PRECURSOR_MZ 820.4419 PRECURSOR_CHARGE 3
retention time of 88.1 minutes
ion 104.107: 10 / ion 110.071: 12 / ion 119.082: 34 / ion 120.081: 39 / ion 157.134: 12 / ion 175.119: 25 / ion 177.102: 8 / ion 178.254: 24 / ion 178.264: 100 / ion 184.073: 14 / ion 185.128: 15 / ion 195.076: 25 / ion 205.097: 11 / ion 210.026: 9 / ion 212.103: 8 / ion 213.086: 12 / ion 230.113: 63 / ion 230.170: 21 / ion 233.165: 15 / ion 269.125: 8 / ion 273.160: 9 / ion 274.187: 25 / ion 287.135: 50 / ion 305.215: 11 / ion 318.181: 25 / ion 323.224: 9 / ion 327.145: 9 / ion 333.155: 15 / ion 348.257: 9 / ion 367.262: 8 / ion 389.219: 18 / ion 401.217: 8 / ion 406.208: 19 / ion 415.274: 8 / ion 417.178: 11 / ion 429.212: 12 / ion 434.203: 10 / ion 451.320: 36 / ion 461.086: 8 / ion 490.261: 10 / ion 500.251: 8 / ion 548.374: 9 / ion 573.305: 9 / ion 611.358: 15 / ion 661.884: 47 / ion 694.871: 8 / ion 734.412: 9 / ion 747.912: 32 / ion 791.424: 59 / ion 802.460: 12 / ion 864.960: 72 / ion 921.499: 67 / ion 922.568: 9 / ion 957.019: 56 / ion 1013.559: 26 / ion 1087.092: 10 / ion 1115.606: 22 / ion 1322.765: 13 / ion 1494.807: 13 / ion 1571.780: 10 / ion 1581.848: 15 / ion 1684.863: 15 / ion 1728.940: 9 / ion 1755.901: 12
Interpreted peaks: 120.081 (imm. F), 157.134 (internal LA-CO), 175.119 (y1), 177.102 (internal GF-CO), 185.128 (internal LA), 205.097 (internal GF), 212.103 (b2-H2O), 213.086 (b2-NH3), 230.113 (b2), 269.125 (b3-H2O), 274.187 (y2), 287.135 (b3), 305.215 (intact tag), 318.181 (internal GFL), 333.155 (internal QGF), 389.219 (internal GFLA), 406.208 (a4), 417.178 (b4-NH3), 434.203 (b4), 490.261 (y4), 611.358 (y8(2+)), 661.884 (y9(2+)), 747.912 (y11(2+)), 791.424 (y12(2+)), 864.960 (y13(2+)), 921.499 (y14(2+)), 922.568 (y5), 957.019 (y15(2+)), 1013.559 (y16(2+)), 1087.092 (y17(2+)), 1115.606 (y18(2+)), 1322.765 (y9), 1494.807 (y11), 1581.848 (y12)
Best hit: TQGFLALFSGDTGEIK(tmtpro)SEVR - 0.99
Mods: a TMTpro tag on K16
Formula: C103[13C]7H176N26[15N]2O35
Share of listed intensity explained: 64%
Bond coverage: 14 of 19
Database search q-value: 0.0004
From protein: RuvB-like 2 (Ruvbl2, Q9WTM5)
Protein positions: 254-273
Protein's organism: Mus musculus
Precursor neutral mass: 2458.304 Da

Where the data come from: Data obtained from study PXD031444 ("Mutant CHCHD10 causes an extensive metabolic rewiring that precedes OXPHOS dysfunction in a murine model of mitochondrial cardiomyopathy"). This sample is of Mus musculus origin. The sample: material: heart. Proteins were subjected to digestion with trypsin. For these measurements the instrument was Orbitrap Fusion Lumos and fragmentation was done by HCD.